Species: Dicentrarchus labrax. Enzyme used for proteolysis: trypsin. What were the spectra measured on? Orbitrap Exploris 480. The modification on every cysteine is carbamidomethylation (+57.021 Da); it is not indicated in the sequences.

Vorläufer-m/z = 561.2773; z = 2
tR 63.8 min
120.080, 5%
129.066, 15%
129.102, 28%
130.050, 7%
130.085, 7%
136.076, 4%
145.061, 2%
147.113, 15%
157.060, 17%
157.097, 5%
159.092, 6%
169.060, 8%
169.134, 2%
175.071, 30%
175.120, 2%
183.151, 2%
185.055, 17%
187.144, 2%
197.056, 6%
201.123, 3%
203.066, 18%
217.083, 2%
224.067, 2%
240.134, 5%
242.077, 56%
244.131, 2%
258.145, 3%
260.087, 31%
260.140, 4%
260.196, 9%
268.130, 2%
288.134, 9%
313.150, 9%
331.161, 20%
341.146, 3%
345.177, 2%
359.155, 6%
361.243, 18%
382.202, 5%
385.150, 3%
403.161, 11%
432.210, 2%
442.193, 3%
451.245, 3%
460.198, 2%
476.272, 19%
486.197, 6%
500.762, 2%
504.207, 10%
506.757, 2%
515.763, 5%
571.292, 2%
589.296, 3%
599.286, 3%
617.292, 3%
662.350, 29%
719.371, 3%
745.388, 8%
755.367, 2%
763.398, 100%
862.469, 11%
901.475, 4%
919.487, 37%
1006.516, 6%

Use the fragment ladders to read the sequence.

The precursor has m/z 561.2773 and charge 2+, which gives a neutral mass of 1120.540 Da.

y fragments, read from the C-terminus, starting with one water and one proton (19.018):
y1 147.113: +128.095 = K
y2 260.196: +113.083 = L/I
y3 361.243: +101.047 = T
y4 476.272: +115.029 = D
y5 662.350: +186.078 = W
y6 763.398: +101.048 = T
y7 862.469: +99.071 = V
y8 919.487: +57.018 = G
y9 1006.516: +87.029 = S
Taking the last y ion from MH+ leaves 115.03 = a mass that would fit D

b series | from N-terminus | start H+ (1.007):
b2 203.066: +202.059 = a gap, perhaps A + M, or D + S
b3 260.087: +57.021 = G
b4 359.155: +99.068 = V

What the steps support is <115.03>SGVTWDTLK; they leave the rest open. Any L could be I.

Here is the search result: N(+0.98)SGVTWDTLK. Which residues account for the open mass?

Gap 115.03 -> N(+0.98) (115.027)
The whole peptide comes to 1120.540 Da, against 1120.540 measured.

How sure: almost certain, 99%
Peak annotations: 763.398: y6, 242.077: b3-H2O, 919.487: y8, 260.087: b3, 175.071: a2, 662.350: y5, 129.102: y1-H2O, 331.161: a4, 476.272: y4, 203.066: b2, 361.243: y3, 185.055: b2-H2O, 147.113: y1, 862.469: y7, 403.161: int. TWD, 504.207: int. TWDT, 288.134: int. TW, 260.196: y2, 745.388: y6-H2O, 130.085: y1-NH3, 159.092: W immonium, 1006.516: y9, 359.155: b4, 240.134: int. GVT-H2O, 157.097: int. GV, 382.202: y6^2, 260.140: int. TW-CO, 901.475: y8-H2O, 201.123: int. VT, 341.146: b4-H2O, 258.145: int. GVT, 385.150: int. TWD-H2O, 442.193: b5-H2O, 451.245: y8-H2O^2, 145.061: int. SG, 345.177: int. SGVT, 244.131: int. SGV, 217.083: int. DT